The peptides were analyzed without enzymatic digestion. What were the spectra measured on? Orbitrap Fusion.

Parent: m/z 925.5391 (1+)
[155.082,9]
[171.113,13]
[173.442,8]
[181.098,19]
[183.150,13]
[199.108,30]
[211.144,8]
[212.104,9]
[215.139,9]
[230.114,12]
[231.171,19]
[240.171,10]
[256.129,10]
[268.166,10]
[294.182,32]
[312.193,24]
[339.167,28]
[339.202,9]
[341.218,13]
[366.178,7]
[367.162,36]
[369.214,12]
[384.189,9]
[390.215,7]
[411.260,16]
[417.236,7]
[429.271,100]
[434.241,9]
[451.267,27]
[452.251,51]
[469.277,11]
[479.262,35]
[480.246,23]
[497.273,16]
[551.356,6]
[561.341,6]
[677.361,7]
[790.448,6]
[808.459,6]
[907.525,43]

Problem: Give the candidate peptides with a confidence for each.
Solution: QTGPLPTLV (0.99)

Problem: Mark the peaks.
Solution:
429.271	y(4)
907.525	parent-H2O
367.162	b(4)-NH3
479.262	b(5)-H2O
294.182	int. LPT-H2O
199.108	int. PT
312.193	int. LPT
480.246	b(5)-NH3
231.171	y(2)
181.098	int. PT-H2O
411.260	y(4)-H2O
497.273	b(5)
171.113	int. PT-CO
183.150	int. PL-CO
369.214	int. TGPL
230.114	b(2)
469.277	a(5)
256.129	int. TGP
268.166	int. GPL
215.139	int. TL
155.082	int. GP
384.189	b(4)
211.144	int. PL
366.178	b(4)-H2O
677.361	b(7)-H2O
790.448	b(8)-H2O
808.459	b(8)

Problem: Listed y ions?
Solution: y2 and y4.

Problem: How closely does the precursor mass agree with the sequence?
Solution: Taking 925.5353 as the calculated m/z, the error equals +4.1 ppm.